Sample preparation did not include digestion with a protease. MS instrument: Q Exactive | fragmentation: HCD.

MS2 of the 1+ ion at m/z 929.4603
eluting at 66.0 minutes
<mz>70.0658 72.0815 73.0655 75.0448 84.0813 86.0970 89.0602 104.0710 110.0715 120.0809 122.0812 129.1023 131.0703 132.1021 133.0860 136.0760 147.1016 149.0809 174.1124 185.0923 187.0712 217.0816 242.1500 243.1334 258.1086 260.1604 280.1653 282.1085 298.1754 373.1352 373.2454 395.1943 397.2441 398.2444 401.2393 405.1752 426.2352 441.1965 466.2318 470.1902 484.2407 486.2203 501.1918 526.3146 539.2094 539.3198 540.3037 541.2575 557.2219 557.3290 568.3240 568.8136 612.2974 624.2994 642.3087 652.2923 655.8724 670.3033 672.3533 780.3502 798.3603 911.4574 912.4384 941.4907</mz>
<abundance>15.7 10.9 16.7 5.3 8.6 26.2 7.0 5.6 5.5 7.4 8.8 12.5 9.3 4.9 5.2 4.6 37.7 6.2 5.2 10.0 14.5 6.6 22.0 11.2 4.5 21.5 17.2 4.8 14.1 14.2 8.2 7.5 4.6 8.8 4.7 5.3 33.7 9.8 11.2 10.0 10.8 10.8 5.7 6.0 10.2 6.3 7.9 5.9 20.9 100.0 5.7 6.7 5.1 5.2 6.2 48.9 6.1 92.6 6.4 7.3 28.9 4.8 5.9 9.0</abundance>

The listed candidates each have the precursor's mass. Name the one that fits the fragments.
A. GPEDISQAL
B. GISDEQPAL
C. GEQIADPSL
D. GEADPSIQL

D, sequence GEADPSIQL.

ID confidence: 0.99
What each peak is: imm P (70.0658); imm L/I (86.0970); y1 (132.1021); int PS (185.0923); b2 (187.0712); y2-H2O (242.1500); b3 (258.1086); y2 (260.1604); int PSI-H2O (280.1653); int PSI (298.1754); b4 (373.1352); y3 (373.2454); int PSIQ (426.2352); b5 (470.1902); b6-H2O (539.2094); y5-H2O (539.3198); y5-NH3 (540.3037); b6 (557.2219); y5 (557.3290); a7 (642.3087); b7-H2O (652.2923); b7 (670.3033); y6 (672.3533); b8-H2O (780.3502); b8 (798.3603); precursor-NH3 (912.4384)